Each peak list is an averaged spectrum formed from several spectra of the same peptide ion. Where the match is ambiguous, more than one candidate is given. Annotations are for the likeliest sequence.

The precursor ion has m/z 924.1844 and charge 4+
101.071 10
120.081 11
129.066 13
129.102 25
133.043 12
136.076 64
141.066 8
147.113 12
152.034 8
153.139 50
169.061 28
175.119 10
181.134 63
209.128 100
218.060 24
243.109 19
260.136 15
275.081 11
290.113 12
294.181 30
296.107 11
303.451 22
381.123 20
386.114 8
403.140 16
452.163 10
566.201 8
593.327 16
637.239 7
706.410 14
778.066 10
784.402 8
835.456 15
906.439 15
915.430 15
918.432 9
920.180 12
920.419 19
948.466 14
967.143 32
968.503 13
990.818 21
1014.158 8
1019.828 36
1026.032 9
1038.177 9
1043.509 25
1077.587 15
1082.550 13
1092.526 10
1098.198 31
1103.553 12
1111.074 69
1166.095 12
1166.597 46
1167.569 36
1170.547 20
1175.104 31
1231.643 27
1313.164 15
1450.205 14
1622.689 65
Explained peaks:
147.113  y1 +K
294.181  y2 +F
593.327  y5 +GLE
706.410  y6 +I
835.456  y7 +E
1077.587  y9 +NK
1082.550  y19^2
1111.074  y20^2 +G
1175.104  y21^2 +Q
1231.643  y22^2 +L
1313.164  y23^2 +Y
1450.205  y26^2 +GGC[+57.0215]
967.143  y26^3
990.818  y27^3 +A
1019.828  y28^3 +S
1043.509  y29^3 +A
243.109  b3 +GQG
403.140  b4 +C[+57.0215]
566.201  b5 +Y
637.239  b6 +A
129.102  y1-18
1166.095  y21-18^2
1166.597  y21-17^2
169.061  b2-17
386.114  b4-17
129.066  internal AG
218.060  internal GC[+57.0215]
275.081  internal GGC[+57.0215]
381.123  internal GC[+57.0215]Y
452.163  internal GC[+57.0215]YA
101.071  imm. Q
120.081  imm. F
133.043  imm. C(cam)
136.076  imm. Y
What it could be:
* GQGC[+57.0215]YASAGGC[+57.0215]YLQGNDDLKAETSINKEIGLEFK: 99%
Calculated monoisotopic mass: 3692.7087 Da | Bond coverage: 17 of 33 | Organism: Escherichia coli

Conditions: Sample organism: Escherichia coli. Fragmentation used: HCD.